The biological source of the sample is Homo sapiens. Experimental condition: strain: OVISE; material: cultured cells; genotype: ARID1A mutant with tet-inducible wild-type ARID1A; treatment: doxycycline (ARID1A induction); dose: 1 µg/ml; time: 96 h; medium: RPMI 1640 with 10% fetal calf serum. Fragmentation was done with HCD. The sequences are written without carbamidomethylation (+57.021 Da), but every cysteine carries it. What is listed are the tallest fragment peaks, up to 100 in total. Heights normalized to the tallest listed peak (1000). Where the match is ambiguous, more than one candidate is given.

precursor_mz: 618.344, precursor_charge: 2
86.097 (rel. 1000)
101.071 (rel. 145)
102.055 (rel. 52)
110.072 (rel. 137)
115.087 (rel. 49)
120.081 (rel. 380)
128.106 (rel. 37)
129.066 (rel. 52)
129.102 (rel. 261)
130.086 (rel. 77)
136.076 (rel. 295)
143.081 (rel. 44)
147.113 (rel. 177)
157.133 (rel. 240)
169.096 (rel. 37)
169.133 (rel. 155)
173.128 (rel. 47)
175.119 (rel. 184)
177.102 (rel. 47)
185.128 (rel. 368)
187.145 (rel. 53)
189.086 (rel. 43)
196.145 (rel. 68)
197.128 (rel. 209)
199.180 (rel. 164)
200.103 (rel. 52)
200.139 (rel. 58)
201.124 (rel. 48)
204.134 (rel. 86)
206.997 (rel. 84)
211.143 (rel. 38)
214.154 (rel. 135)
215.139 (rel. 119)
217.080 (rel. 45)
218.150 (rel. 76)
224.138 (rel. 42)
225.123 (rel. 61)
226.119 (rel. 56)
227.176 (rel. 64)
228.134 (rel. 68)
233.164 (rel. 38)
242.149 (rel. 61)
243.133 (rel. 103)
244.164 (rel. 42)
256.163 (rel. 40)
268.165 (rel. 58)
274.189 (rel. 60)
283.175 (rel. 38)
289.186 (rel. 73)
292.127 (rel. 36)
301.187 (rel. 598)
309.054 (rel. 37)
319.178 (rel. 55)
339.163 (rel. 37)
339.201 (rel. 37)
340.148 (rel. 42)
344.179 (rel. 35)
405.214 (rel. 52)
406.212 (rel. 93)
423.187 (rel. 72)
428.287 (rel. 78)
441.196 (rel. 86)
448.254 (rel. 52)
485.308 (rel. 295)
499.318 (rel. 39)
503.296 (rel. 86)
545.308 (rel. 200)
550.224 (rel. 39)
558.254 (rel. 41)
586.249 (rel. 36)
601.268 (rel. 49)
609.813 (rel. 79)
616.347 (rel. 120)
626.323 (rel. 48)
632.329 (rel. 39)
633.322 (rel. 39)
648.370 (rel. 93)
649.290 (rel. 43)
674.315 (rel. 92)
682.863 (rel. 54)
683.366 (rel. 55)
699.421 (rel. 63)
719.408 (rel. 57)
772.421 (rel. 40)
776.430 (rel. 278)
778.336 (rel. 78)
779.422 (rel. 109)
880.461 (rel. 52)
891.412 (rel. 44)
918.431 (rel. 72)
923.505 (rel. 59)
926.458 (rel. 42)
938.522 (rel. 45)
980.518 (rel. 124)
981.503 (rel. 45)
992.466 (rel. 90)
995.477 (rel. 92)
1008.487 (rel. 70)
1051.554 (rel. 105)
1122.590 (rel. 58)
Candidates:
1. IAAGFGAYPVAAK | 99%
PTMs: none; Intensity explained: 43%; Backbone bonds with an ion: 11 of 12; Protein match: Membrane-bound acylglycerophosphatidylinositol O-acyltransferase MBOAT7 (MBOAT7, Q96N66); Residues: 257-269; Order not fixed by the main ion series: P9-V10
Identified fragments:
- imm. L/I, 86.097
- imm. F, 120.081
- y1-H2O, 129.102
- y1-NH3, 130.086
- imm. Y, 136.076
- y1, 147.113
- a2, 157.133
- b2, 185.128
- internal AAG, 200.103
- y2-H2O, 200.139
- y2-NH3, 201.124
- y2, 218.150
- internal VAA, 242.149
- b3, 256.163
- internal PVA, 268.165
- y3, 289.186
- internal GAY, 292.127
- internal PVAA, 339.201
- y5, 485.308
- y6, 648.370
- y7, 719.408
- y8, 776.430
- y9, 923.505
- y10, 980.518
- y11, 1051.554
- y12, 1122.590